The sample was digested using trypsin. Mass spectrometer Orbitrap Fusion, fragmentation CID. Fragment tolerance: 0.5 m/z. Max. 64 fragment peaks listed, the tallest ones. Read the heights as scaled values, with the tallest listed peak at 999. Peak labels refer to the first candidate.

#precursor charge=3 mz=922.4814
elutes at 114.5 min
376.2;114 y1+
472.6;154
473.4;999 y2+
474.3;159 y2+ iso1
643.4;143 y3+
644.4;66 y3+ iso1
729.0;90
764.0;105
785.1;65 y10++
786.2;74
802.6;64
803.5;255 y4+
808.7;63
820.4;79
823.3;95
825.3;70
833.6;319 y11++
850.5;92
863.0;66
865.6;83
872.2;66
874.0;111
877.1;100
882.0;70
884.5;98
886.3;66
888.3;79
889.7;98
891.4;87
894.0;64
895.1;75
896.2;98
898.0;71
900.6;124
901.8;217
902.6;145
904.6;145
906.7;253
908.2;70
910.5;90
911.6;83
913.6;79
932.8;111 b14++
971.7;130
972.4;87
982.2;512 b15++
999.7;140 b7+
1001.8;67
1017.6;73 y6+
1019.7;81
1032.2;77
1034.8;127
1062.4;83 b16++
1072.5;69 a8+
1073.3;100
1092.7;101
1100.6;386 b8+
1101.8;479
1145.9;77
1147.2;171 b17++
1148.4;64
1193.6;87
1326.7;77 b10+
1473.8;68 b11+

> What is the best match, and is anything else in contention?
(+229.16)-DGLLENQTPEFFQDVC(+57.02)K(+42.01)PK(+229.16)
Posterior probability: 0.99

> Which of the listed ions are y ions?
y1, y2, y3, y4, y6, y10 and y11.

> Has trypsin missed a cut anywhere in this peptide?
Missed cleavages: none.